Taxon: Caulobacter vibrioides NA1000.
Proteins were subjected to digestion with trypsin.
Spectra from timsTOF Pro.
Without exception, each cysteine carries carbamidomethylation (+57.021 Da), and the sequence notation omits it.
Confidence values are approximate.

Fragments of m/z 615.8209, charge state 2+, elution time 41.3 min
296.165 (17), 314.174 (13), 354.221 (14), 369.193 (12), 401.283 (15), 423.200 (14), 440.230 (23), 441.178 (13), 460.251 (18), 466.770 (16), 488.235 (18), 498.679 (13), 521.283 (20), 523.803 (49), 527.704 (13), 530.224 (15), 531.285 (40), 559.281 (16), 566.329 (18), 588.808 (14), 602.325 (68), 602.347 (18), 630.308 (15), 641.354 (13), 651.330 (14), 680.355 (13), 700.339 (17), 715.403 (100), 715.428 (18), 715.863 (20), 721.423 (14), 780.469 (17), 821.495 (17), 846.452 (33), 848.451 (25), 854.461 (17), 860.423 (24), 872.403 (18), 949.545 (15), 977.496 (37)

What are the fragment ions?
460.251 y_4
531.285 y_5
602.325 y_6
715.403 y_7
846.452 y_8
977.496 y_9
700.339 b_7

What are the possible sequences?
{"GPVMMLAAGDLR": "secure, 99%"}

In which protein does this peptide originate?
4-hydroxythreonine-4-phosphate dehydrogenase (pdxA, Q9A7N4), residues 151 to 162.

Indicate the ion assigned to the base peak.
The ion observed at m/z 715.403 is y_7. It represents the last 7 residues (LAAGDLR), charge 1+.

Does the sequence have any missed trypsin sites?
None were missed.

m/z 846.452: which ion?
m/z 846.452 = y_8; the last 8 residues (MLAAGDLR), charge 1+.